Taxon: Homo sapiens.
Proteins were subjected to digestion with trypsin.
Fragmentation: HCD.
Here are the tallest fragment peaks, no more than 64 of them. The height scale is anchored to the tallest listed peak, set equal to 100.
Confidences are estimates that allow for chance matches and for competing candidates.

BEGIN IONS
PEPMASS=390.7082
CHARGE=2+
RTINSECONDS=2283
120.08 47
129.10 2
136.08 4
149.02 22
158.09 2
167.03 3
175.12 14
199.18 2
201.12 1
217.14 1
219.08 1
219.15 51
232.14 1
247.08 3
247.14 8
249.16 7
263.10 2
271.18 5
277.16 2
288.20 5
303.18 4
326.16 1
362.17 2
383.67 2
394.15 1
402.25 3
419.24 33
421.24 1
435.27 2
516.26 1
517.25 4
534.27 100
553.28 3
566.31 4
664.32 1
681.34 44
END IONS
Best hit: VFDMIR
Confidence: 0.99
Modified residues: none; Chemical formula: C35H57N9O9S; Monoisotopic mass: 779.4000 Da; Error: +2.4 ppm; Intensity explained: 83%; Protein match: Eukaryotic initiation factor 4A-III (EIF4A3, P38919); Order taken from the database: none
Labelled peaks:
175.12 → y1
288.20 → y2
419.24 → y3
534.27 → y4
681.34 → y5
247.14 → b2
362.17 → b3
158.09 → y1-NH3
271.18 → y2-NH3
516.26 → y4-H2O
517.25 → y4-NH3
664.32 → y5-NH3
219.15 → a2
219.08 → DM-CO internal
247.08 → DM internal
263.10 → FD internal
394.15 → FDM internal
120.08 → immonium F